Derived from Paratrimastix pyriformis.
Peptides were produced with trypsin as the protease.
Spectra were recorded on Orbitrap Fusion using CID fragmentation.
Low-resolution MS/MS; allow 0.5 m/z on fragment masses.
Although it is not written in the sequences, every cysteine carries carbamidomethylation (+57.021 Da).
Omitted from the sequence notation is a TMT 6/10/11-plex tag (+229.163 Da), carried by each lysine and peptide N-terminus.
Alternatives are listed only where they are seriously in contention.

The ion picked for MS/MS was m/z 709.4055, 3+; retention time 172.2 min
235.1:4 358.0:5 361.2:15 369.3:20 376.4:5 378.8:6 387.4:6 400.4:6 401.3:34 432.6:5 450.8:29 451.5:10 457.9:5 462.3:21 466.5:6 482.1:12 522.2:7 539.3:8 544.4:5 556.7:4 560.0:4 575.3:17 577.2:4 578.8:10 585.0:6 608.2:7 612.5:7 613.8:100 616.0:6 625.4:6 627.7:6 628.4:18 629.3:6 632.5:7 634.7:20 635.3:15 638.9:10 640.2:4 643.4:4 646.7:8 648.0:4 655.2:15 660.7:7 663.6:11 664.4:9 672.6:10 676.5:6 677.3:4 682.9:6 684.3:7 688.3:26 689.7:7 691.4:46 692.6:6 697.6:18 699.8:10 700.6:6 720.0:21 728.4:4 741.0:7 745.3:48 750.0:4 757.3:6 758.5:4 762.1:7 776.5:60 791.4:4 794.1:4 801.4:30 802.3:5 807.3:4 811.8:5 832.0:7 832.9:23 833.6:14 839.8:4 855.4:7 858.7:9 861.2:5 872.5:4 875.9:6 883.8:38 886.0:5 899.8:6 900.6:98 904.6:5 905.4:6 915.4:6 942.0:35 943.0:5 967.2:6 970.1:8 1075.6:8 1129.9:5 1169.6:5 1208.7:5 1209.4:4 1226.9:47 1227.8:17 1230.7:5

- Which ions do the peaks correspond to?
  361.2 y2 +WR
462.3 y3 +T
575.3 y4 +L
745.3 y6 +GI
858.7 y7 +L
1226.9 y11
613.8 y11^2
663.6 y12^2 +V
400.4 b2 +GI
801.4 b5 +CQI
401.3 b5^2
900.6 b6 +V
450.8 b6^2
1169.6 b9 +PGD
634.7 b10^2 +V
691.4 b11^2 +L
776.5 b13^2 +GI
832.9 b14^2 +L
883.8 b15^2 +T
688.3 y5 or b4
720.0 y13^2 or b12^2
802.3 b5 13C
1227.8 y11 13C

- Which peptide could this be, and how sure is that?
  #1 GICQIVPGDVLGILTWR (0.99)

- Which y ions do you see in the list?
  y2, y3, y4, y6, y7, y11 and y12.

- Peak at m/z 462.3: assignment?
  m/z 462.3 is identified as y3, representing the last 3 residues (TWR), charge 1+.